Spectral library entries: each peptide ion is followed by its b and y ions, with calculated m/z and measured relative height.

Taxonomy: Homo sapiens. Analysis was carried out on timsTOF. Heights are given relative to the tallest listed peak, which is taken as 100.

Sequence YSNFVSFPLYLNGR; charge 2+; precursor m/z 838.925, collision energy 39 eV
251.103 54 b2
346.183 51 y3
365.146 55 b3
459.267 33 y4
512.214 76 b4
611.282 39 b5
622.331 92 y5
698.314 62 b6
735.415 25 y6
832.468 100 y7
845.383 52 b7
979.536 62 y8
1055.520 19 b9
1066.568 61 y9
1165.636 36 y10
1312.705 41 y11
1331.667 59 b11

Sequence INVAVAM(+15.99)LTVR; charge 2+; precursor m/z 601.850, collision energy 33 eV
228.134 40 b2
327.203 74 b3
398.240 100 b4
497.308 27 b5
635.354 58 y5
706.392 44 y6
828.465 26 b8
929.512 57 b9

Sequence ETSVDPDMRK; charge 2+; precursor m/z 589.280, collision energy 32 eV
417.198 24 b4
434.254 42 y3
532.225 66 b5
549.281 24 y4
646.334 100 y5
761.361 28 y6
860.429 13 y7
875.345 19 b8
947.461 21 y8

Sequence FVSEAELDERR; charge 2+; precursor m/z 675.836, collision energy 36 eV
331.220 51 y2
334.176 51 b3
460.263 68 y3
463.219 81 b4
534.256 60 b5
688.374 27 y5
817.416 100 y6
888.453 81 y7
1017.496 40 y8
1104.528 23 y9

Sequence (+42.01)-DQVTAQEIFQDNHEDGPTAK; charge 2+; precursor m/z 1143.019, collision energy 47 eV
286.103 53 b2
473.272 78 y5
588.299 100 y6
685.315 50 b6
717.341 65 y7
814.358 53 b7
927.442 57 b8
968.443 47 y9
1074.510 23 b9
1083.470 47 y10
1211.529 43 y11
1317.596 29 b11
1358.597 51 y12

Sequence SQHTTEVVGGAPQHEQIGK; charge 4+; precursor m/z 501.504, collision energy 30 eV
317.218 22 y3
353.157 18 b3
445.277 18 y4
454.204 10 b4
468.749 100 y8^2+
504.267 27 y9^2+
532.778 21 y10^2+
555.252 12 b5
561.289 34 y11^2+
574.320 20 y5
610.823 42 y12^2+
684.295 23 b6
711.378 21 y6
775.402 7 y15^2+
783.363 32 b7
839.437 4 y7
936.490 12 y8
1007.527 6 y9
1064.548 10 y10
1121.570 15 y11
1220.638 6 y12

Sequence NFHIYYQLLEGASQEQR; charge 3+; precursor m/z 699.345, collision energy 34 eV
280.643 34 y4^2+
303.178 28 y2
399.178 35 b3
419.698 45 b6^2+
432.220 20 y3
483.727 100 b7^2+
509.252 49 y9^2+
512.262 29 b4
540.269 50 b8^2+
560.279 43 y4
596.811 35 b9^2+
647.311 49 y5
661.332 37 b10^2+
675.325 31 b5
718.348 66 y6
725.362 47 b12^2+
775.369 78 y7
838.388 18 b6
904.412 73 y8
917.958 26 y15^2+
961.458 32 b16^2+
966.447 17 b7
991.492 34 y16^2+
1017.496 29 y9
1079.531 43 b8
1130.580 14 y10
1192.615 14 b9
1449.716 24 b12

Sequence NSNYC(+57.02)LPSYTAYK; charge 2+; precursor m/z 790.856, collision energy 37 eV
202.082 18 b2
310.176 36 y2
316.125 36 b3
381.213 15 y3
479.188 28 b4
482.261 10 y4
639.219 22 b5
645.324 13 y5
732.356 15 y6
752.303 37 b6
829.409 100 y7
849.356 8 b7
942.493 15 y8
1102.524 63 y9
1265.587 9 y10
1271.536 8 b11
1379.630 6 y11